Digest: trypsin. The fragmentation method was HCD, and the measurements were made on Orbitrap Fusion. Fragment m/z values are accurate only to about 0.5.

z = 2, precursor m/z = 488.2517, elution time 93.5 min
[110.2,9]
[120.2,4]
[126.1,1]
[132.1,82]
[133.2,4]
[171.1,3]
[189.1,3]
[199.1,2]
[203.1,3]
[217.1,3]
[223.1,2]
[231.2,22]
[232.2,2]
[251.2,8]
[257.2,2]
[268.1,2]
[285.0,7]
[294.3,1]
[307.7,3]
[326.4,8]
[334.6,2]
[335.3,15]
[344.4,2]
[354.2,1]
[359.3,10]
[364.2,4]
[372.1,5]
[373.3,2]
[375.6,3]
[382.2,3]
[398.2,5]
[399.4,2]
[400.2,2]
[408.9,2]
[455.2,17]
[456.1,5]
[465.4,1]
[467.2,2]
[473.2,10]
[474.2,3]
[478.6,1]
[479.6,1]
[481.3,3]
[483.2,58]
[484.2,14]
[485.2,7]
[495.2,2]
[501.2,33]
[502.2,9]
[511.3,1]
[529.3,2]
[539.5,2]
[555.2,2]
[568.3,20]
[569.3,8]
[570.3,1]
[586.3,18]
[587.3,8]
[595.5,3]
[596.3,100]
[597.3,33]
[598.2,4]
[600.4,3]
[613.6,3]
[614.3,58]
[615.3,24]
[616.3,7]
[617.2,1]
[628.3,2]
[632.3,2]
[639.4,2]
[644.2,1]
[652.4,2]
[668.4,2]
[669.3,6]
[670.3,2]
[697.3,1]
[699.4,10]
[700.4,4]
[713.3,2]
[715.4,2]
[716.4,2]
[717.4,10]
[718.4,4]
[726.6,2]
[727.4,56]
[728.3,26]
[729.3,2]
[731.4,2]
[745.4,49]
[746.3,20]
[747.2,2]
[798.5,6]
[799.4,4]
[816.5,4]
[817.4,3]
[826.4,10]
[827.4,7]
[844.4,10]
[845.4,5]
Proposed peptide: ESFHLMVL [very high]
Modifications: none; Calculated mass: 974.4895 Da; Precursor mass error: -0.7 ppm; Bond coverage: 6 of 7; Measured neutral mass: 974.489 Da; Specificity: one end was not made by the enzyme; Order not fixed by the main ion series: E1-S2
Matched peaks: 132.1: y1 | 231.2: y2 | 217.1: b2 | 364.2: b3 | 501.2: b4 | 614.3: b5 | 745.4: b6 | 844.4: b7 | 199.1: b2-H2O | 483.2: b4-H2O | 596.3: b5-H2O | 727.4: b6-H2O | 826.4: b7-H2O | 189.1: a2 | 473.2: a4 | 586.3: a5 | 717.4: a6 | 816.5: a7 | 110.2: Imm-H | 120.2: Imm-F | 484.2: b4-H2O isotope | 502.2: b4 isotope | 597.3: b5-H2O isotope | 615.3: b5 isotope | 728.3: b6-H2O isotope | 746.3: b6 isotope | 827.4: b7-H2O isotope | 845.4: b7 isotope